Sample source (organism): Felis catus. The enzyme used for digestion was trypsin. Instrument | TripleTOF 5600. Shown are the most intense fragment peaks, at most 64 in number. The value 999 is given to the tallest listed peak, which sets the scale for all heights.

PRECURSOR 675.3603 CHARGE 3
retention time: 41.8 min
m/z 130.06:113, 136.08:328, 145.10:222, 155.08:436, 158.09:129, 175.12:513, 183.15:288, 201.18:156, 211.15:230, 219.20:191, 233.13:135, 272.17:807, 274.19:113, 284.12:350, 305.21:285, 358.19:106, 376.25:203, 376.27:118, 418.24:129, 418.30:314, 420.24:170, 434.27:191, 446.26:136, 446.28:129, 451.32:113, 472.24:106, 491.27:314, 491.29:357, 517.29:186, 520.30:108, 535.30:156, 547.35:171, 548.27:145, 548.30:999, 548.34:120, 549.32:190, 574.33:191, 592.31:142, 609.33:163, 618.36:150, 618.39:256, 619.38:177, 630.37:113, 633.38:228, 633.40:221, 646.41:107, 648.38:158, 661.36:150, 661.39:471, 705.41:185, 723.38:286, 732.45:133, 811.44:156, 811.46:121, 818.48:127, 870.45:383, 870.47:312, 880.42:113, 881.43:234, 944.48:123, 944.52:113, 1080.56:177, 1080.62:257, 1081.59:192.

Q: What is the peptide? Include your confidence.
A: [iTRAQ8plex]-ADGIPGEPLFNYASIR, very strong

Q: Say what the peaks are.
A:
- 136.08: imm Y
- 158.09: y1-NH3
- 175.12: y1
- 284.12: int. PGE
- 305.21: whole tag
- 376.25: b1
- 491.27: b2
- 520.30: a3
- 548.30: b3
- 592.31: y5-NH3
- 609.33: y5
- 661.39: b4
- 723.38: y6
- 870.45: y7

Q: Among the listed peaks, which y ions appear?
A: y1, y5, y6 and y7.